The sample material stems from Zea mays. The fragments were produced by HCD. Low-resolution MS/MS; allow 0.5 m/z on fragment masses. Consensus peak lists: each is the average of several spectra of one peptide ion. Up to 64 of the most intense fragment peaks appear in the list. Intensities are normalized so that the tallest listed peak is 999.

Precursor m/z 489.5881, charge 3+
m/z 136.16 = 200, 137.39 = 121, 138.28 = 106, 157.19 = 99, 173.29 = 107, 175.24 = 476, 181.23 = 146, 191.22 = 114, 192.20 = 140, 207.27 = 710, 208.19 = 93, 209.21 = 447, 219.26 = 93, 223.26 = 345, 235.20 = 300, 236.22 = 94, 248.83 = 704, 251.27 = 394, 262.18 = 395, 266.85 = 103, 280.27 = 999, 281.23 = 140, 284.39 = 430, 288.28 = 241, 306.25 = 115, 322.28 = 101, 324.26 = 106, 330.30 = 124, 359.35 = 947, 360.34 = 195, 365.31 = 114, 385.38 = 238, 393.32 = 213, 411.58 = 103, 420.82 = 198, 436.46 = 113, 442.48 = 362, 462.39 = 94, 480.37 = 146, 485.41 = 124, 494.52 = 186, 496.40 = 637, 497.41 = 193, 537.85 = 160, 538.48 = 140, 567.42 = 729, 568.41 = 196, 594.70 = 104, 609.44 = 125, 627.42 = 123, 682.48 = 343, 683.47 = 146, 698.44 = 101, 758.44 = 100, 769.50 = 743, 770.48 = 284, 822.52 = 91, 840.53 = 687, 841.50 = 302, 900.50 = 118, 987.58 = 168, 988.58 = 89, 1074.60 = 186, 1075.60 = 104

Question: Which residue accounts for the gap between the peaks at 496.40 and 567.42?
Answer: The difference is 71.02, which corresponds to alanine (A), residue mass 71.04.

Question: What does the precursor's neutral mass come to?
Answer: A neutral mass of 1465.742 Da follows from (m/z − 1.00728) × 3.

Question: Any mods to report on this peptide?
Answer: No modification to report.

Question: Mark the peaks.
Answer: 175.24 = y1 +R, 288.28 = y2 +L, 359.35 = y3 +A, 496.40 = y4 +H, 248.83 = y4^2, 567.42 = y5 +A, 284.39 = y5^2, 682.48 = y6 +D, 769.50 = y7 +S, 385.38 = y7^2, 840.53 = y8 +A, 420.82 = y8^2, 987.58 = y9 +F, 494.52 = y9^2, 1074.60 = y10 +S, 537.85 = y10^2, 594.70 = y11^2 +L, 442.48 = y12^3 +H, 280.27 = b3 +AAH, 480.37 = b5 +LS, 627.42 = b6 +F, 900.50 = b9 +ASD, 157.19 = y1-H2O, 822.52 = y8-H2O, 262.18 = b3-H2O, 462.39 = b5-H2O, 609.44 = b6-H2O, 365.31 = a4, 393.32 = b4 or b8^2, 698.44 = b7 or y13^2, 360.34 = y3 isotope, 497.41 = y4 isotope, 568.41 = y5 isotope, 683.47 = y6 isotope, 770.48 = y7 isotope, 841.50 = y8 isotope, 988.58 = y9 isotope, 1075.60 = y10 isotope

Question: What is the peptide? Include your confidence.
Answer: AAHLSFASDAHALR
Est. probability: 0.99